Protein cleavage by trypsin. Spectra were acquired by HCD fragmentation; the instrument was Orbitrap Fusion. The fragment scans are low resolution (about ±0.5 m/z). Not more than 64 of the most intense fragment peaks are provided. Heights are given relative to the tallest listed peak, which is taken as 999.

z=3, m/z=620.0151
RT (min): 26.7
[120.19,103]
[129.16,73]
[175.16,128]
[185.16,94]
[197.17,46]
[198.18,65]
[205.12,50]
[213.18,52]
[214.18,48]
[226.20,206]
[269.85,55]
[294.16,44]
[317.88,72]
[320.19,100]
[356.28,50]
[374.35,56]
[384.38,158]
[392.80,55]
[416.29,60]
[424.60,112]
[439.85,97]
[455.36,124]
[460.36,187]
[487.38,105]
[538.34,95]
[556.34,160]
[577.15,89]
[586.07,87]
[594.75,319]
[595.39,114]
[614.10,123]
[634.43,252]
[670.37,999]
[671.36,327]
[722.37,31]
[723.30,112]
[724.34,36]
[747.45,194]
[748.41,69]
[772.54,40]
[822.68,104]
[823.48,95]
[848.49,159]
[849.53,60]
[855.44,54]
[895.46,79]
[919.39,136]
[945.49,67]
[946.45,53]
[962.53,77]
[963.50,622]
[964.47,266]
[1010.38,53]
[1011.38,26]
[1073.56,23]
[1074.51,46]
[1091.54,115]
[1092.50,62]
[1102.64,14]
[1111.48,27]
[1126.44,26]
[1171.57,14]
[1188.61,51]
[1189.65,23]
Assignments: 175.16 -> y1, 416.29 -> y3, 487.38 -> y4, 634.43 -> y5, 317.88 -> y5^2+, 747.45 -> y6, 374.35 -> y6^2+, 848.49 -> y7, 963.50 -> y8, 1091.54 -> y9, 1188.61 -> y10, 594.75 -> y10^2+, 356.28 -> b3, 455.36 -> b4, 670.37 -> b6, 384.38 -> b7^2+, 895.46 -> b8, 1010.38 -> b9, 1111.48 -> b10, 586.07 -> y10-H2O^2+, 538.34 -> b5-H2O, 129.16 -> a1, 556.34 -> b5 or b10^2+, 614.10 -> precursor-H2O^3+, 120.19 -> F immonium, 671.36 -> b6 M+1, 748.41 -> y6 M+1, 849.53 -> y7 M+1, 964.47 -> y8 M+1, 1011.38 -> b9 M+1, 1092.50 -> y9 M+1, 1189.65 -> y10 M+1
Proposed peptide: RQAVTNPQN(+0.98)TLFAIKR [95%]
Chemical formula: C81H136N26O24
Monoisotopic mass: 1857.0221 Da
Mass error: +0.7 ppm
Bonds covered: 11 of 15
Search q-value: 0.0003